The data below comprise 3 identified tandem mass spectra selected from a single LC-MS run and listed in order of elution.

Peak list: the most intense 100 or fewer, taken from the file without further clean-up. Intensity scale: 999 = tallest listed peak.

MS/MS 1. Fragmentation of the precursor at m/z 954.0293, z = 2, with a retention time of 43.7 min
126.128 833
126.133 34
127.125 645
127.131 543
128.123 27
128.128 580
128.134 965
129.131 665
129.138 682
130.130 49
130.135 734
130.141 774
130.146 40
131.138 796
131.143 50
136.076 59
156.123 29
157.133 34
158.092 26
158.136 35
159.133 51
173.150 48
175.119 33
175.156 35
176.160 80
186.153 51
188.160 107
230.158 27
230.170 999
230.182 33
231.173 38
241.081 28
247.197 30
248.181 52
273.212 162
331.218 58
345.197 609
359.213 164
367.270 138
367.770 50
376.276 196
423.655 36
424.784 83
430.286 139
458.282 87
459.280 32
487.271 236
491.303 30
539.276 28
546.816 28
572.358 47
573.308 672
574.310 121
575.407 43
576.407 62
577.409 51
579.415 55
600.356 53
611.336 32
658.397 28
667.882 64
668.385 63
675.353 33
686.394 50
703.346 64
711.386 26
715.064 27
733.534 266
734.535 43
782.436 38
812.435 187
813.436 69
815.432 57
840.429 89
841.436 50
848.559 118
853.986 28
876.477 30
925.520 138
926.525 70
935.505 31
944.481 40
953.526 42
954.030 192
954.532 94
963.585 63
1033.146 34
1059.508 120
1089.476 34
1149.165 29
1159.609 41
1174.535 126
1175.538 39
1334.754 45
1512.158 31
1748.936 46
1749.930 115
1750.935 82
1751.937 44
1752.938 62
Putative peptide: [TMT6plex]-DIDIEEDDK[TMT6plex]K[TMT6plex]
Match confidence: 0.99
Runners-up: nothing close
PTMs: a TMT 6/10/11-plex tag on the N-terminus, a TMT 6/10/11-plex tag on K9 and a TMT 6/10/11-plex tag on K10
Explained intensity: 77%
From protein: Uncharacterized protein (KIW84_032973, A0A9D4XWD7)
Assigned peaks:
tag reporter	126.128
tag reporter	126.133
tag reporter	127.125
tag reporter	127.131
tag reporter	128.123
tag reporter	128.128
tag reporter	128.134
tag reporter	129.131
tag reporter	129.138
tag reporter	130.130
tag reporter	130.135
tag reporter	130.141
tag reporter	130.146
tag reporter	131.138
tag reporter	131.143
intact tag	230.170
intact tag+i	231.173
b1	345.197
y1	376.276
a2	430.286
b2	458.282
y5^2	546.816
b3	573.308
b3+i	574.310
y6^2	611.336
a4	658.397
y7^2	667.882
y7^2+i	668.385
b4	686.394
y2	733.534
y2+i	734.535
b5	815.432
y3	848.559
b6	944.481
precursor^2	954.030
precursor^2+i	954.532
y4	963.585
b7	1059.508
b8	1174.535
b8+i	1175.538
y7	1334.754

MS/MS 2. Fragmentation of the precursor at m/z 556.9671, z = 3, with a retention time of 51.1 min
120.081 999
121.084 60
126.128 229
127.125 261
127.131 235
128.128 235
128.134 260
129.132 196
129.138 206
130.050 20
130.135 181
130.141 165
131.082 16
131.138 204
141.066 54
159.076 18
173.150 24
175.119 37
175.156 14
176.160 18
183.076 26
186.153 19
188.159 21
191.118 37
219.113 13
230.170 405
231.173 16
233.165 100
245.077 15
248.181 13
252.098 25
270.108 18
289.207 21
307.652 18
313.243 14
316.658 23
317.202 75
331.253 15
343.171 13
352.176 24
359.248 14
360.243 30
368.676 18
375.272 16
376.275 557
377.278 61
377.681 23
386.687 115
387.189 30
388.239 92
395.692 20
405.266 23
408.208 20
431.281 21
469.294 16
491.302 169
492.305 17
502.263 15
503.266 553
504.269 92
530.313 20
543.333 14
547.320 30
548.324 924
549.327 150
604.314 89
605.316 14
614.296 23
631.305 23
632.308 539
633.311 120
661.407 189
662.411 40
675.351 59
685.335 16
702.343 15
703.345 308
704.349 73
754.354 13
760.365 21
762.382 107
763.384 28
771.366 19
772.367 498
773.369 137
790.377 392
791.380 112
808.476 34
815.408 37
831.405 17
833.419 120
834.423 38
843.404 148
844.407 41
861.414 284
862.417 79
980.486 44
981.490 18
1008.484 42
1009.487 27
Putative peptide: [TMT6plex]-SADEASAFIGDK[TMT6plex]
Match confidence: 0.99
Runners-up: nothing close
PTMs: a TMT 6/10/11-plex tag on the N-terminus and a TMT 6/10/11-plex tag on K12
Explained intensity: 92%
From protein: Protein disulfide-isomerase (KIW84_052612, A0A9D4WP68)
Assigned peaks:
Imm-F	120.081
Imm-F+i	121.084
tag reporter	126.128
tag reporter	127.125
tag reporter	127.131
tag reporter	128.128
tag reporter	128.134
tag reporter	129.132
tag reporter	129.138
tag reporter	130.135
tag reporter	130.141
internal AS-28	131.082
tag reporter	131.138
internal AS-18	141.066
internal AS	159.076
internal AF-28	191.118
internal AF	219.113
intact tag	230.170
intact tag+i	231.173
internal DE	245.077
a1	289.207
b1	317.202
y1-17	359.248
a2	360.243
y1	376.275
y1+i	377.278
b2	388.239
y2	491.302
y2+i	492.305
b3	503.266
b3+i	504.269
y3-18	530.313
y3	548.324
y3+i	549.327
a4	604.314
a4+i	605.316
b4-18	614.296
b4	632.308
b4+i	633.311
y4	661.407
y4+i	662.411
a5	675.351
b5-18	685.335
b5	703.345
b5+i	704.349
a6	762.382
a6+i	763.384
b6-18	772.367
b6-18+i	773.369
b6	790.377
b6+i	791.380
y5	808.476
a7	833.419
a7+i	834.423
b7-18	843.404
b7-18+i	844.407
b7	861.414
b7+i	862.417
a8	980.486
a8+i	981.490
b8	1008.484
b8+i	1009.487

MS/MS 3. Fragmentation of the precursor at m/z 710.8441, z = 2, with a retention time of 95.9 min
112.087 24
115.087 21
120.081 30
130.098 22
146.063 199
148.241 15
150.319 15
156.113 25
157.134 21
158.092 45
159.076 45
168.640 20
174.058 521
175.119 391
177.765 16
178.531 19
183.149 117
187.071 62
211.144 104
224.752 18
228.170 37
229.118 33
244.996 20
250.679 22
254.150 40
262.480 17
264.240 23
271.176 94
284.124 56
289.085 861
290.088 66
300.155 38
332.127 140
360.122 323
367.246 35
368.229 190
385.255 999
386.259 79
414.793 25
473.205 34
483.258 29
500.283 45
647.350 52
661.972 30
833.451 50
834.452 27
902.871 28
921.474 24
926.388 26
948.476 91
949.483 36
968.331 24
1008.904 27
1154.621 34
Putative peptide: [Acetyl]-MDAIDSVFDPLR
Match confidence: 0.99
Runners-up: nothing close
PTMs: acetylation on the N-terminus
Explained intensity: 88%
From protein: Protein transport protein Sec61 subunit gamma (KIW84_040530, A0A9D5AIP6)
Assigned peaks:
Imm-R-17	112.087
Imm-F	120.081
a1	146.063
y1-17	158.092
internal DA-28	159.076
b1	174.058
y1	175.119
internal PL-28	183.149
internal DA	187.071
internal PL	211.144
internal ID	229.118
y2-17	271.176
b2	289.085
b2+i	290.088
internal DAI	300.155
a3	332.127
b3	360.122
y3-18	367.246
y3-17	368.229
y3	385.255
y3+i	386.259
b4	473.205
y4-17	483.258
y4	500.283
y5	647.350
y7	833.451
y7+i	834.452
y8	948.476
y8+i	949.483

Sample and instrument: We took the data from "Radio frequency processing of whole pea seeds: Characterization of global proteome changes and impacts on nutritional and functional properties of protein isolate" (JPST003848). organism=Lathyrus oleraceus subsp. oleraceus. Sample details: material: seed protein isolate. Protease: trypsin. Recorded with HCD fragmentation (instrument: Q Exactive).